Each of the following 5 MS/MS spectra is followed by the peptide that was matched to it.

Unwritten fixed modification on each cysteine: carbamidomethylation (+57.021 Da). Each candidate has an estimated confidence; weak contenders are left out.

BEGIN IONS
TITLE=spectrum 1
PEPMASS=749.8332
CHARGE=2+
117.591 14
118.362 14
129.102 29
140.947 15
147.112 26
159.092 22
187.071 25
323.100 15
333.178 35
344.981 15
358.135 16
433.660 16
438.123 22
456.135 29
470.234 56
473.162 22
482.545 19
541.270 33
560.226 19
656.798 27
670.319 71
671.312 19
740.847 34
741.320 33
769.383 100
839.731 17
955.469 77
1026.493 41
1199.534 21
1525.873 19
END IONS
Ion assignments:
129.102	y1-H2O
147.112	y1
159.092	immonium W
187.071	b2
333.178	y3
358.135	b4
456.135	b5-NH3
470.234	y4
473.162	b5
541.270	y5
656.798	y12^2
670.319	y6
741.320	prec-NH3^2
769.383	y7
955.469	y8
1026.493	y9
Candidate: ADNGDAWVEAHGEK, probability 99%
Modified residues: none
Protein's organism: Burkholderia thailandensis
Order taken from the database: A1-D2, N3-G4, G12-E13

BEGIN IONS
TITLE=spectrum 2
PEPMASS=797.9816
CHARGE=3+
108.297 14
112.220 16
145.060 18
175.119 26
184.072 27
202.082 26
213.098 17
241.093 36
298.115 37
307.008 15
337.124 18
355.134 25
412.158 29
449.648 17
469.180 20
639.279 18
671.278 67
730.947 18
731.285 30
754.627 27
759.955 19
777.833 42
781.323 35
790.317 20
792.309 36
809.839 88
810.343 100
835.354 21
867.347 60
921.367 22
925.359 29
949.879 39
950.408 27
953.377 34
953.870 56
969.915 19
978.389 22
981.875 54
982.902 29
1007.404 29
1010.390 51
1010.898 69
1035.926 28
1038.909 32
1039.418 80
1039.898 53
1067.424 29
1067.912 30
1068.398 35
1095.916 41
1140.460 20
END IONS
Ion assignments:
145.060	internal GS
175.119	y1
184.072	b3-H2O
202.082	b3
241.093	b4-H2O
298.115	b5-H2O
355.134	b6-H2O
412.158	b7-H2O
469.180	b8-H2O
639.279	y14-CH4SO^2
671.278	y14^2
777.833	y17-CH4SO^2
781.323	y16^2
792.309	prec-NH3^3
809.839	y17^2
810.343	y17^2 13C
835.354	y18-CH4SO^2
867.347	y18^2
921.367	y20-CH4SO^2
949.879	y21-CH4SO^2
953.377	y20^2
978.389	y22-CH4SO^2
981.875	y21^2
1010.390	y22^2
1010.898	y22^2 13C
1038.909	y23^2
1039.418	y9-NH3
1067.424	y24^2
1095.916	y25^2
Candidate: GGSGGGGGGDDGGYGGGGGYGGGRDM[+15.9949]ER, probability 90%
Modified residues: oxidation on M26
Protein's organism: Burkholderia thailandensis
Order taken from the database: G1-S3, G9-D10, G13-Y14, G15-E27

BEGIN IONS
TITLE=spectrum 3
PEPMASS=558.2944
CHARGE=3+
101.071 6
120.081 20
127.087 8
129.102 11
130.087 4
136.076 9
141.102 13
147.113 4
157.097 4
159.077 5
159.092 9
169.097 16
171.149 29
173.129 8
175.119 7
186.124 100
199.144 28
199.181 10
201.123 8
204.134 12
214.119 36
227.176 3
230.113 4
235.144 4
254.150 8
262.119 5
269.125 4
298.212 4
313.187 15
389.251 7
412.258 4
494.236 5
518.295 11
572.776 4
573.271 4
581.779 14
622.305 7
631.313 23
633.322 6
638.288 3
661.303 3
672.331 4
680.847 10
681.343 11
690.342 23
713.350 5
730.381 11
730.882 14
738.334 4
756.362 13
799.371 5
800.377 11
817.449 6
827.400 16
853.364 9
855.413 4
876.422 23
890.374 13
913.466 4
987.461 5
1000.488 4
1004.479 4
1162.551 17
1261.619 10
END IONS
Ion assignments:
101.071	immonium Q
129.102	y1-H2O
130.087	y1-NH3
147.113	y1
157.097	internal VG
159.077	internal GT
159.092	immonium W
171.149	internal VV-CO
186.124	a2
199.144	internal VV
204.134	y2
214.119	b2
230.113	internal TQ
298.212	internal VVV
313.187	b3
389.251	y4
412.258	b4
494.236	y9-NH3^2
518.295	y5
572.776	y11-H2O^2
573.271	y11-NH3^2
581.779	y11^2
622.305	y12-H2O^2
631.313	y12^2
633.322	y6
672.331	y7-H2O
680.847	y13^2
681.343	y13^2 13C
690.342	y7
730.381	y14^2
730.882	y14^2 13C
876.422	y8
987.461	y9-NH3
1004.479	y9
1162.551	y11
1261.619	y12
Candidate: NVVVVGTQWGDEGKGK, probability 99%
Modified residues: none
Protein's organism: Burkholderia thailandensis
Order taken from the database: N1-V2, G6-T7, G13-K14

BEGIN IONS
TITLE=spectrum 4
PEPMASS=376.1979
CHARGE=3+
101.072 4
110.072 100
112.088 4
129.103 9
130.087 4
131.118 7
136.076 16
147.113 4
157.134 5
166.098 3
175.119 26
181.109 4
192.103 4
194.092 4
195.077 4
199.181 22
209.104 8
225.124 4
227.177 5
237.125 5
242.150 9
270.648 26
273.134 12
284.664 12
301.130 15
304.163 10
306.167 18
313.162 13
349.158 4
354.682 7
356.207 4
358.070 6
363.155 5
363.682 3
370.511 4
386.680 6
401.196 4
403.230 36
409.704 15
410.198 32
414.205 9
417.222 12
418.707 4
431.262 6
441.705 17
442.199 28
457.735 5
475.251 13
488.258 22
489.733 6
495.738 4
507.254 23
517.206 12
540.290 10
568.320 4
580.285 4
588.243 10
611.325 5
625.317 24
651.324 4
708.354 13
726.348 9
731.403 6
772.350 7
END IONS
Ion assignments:
101.072	immonium Q
110.072	immonium H
112.088	immonium R-NH3
175.119	y1
199.181	a2
227.177	b2
313.162	y5^2
354.682	y6-CH4SO^2
386.680	y6^2
417.222	y3
442.199	y7-NH3^2
475.251	y8-CH4SO^2
488.258	y4
507.254	y8^2
625.317	y5
708.354	y6-CH4SO
772.350	y6
Candidate: ILQM[+15.9949]HANQR, probability 99%
Modified residues: oxidation on M4
Protein's organism: Burkholderia thailandensis
Order taken from the database: N7-Q8

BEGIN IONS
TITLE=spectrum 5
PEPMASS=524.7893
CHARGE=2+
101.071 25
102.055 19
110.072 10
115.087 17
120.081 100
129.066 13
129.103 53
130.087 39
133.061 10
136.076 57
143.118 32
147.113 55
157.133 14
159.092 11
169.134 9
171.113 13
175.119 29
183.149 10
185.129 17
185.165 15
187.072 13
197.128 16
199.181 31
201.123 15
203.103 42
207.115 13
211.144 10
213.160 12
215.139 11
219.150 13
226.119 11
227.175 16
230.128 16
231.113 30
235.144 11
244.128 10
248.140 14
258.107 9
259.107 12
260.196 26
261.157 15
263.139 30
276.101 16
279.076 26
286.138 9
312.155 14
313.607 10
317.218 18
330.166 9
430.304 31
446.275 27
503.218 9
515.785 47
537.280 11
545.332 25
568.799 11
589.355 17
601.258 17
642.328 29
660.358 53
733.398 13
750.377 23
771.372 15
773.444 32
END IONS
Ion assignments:
101.071	a1
120.081	immonium F
129.103	y1-H2O
130.087	y1-NH3
147.113	y1
248.140	a2
259.107	b2-NH3
260.196	y2
286.138	internal DLG
317.218	y3
430.304	y4
515.785	prec-H2O^2
545.332	y5
601.258	b5-H2O
660.358	y6
771.372	b7-H2O
773.444	y7
Candidate: QFLDDLGLK, probability 99%
Modified residues: none
Protein's organism: Burkholderia thailandensis
Order taken from the database: Q1-F2

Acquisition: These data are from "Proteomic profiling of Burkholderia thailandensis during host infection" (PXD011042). Organisms in this study: Homo sapiens and Burkholderia thailandensis. The study applies BONCAT labelling (azidonorleucine incorporated through an engineered methionyl-tRNA synthetase, then biotin click chemistry and streptavidin enrichment) to Burkholderia thailandensis. It profiles the bacterial proteome during infection of A549 human lung epithelial cells and compares it with bacterial monoculture in LB. Input lysates and enriched eluates were analysed, with three biological replicates per condition for the quantitative comparison. Protease: trypsin. Acquisition instrument: Q Exactive.